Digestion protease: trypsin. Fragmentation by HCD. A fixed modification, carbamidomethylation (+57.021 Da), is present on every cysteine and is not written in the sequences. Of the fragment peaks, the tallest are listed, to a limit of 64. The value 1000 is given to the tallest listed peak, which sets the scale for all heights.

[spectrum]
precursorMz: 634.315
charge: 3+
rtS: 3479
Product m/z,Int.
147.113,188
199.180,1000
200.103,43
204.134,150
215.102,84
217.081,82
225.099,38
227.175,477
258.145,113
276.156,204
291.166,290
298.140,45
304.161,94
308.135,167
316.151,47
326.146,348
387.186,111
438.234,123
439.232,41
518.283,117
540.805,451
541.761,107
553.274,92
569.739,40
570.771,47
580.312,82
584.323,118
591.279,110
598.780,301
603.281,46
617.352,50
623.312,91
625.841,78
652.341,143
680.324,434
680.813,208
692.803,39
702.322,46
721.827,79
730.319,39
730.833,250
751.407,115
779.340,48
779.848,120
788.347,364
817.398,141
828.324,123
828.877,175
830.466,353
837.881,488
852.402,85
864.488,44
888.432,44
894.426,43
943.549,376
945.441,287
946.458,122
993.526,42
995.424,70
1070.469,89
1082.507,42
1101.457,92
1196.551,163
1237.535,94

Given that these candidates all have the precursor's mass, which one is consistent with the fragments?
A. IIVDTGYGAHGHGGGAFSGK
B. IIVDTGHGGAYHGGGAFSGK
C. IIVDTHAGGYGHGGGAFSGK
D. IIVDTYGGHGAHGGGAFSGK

Option D, IIVDTYGGHGAHGGGAFSGK. Matched b and y fragment ions: 14 for A, 12 for B, 12 for C and 17 for D.

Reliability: near certain, 99%
Peak identities: 147.11 (y1), 199.18 (a2), 204.13 (y2), 215.10 (int(VD)), 217.08 (int(DT)), 227.18 (b2), 291.17 (y3), 298.14 (int(VDT-H2O)), 316.15 (int(VDT)), 438.23 (y4), 541.76 (y12^2+), 598.78 (y14^2+), 623.31 (y7), 721.83 (y16-H2O^2+), 730.83 (y16^2+), 779.34 (y17-H2O^2+), 788.35 (y17^2+), 817.40 (y9), 828.88 (y18-H2O^2+), 837.88 (y18^2+), 888.43 (y10), 894.43 (y19^2+), 945.44 (y11), 1082.51 (y12), 1196.55 (y14)
Likely co-fragmented peptide: TSHINVVLEEK, 2+, precursor 634.85. Ions: 276.16 (y2), 326.15 (b3), 439.23 (b4), 518.28 (y4), 553.27 (b5), 617.35 (y5), 652.34 (b6), 751.41 (b7), 864.49 (b8), 943.55 (y8)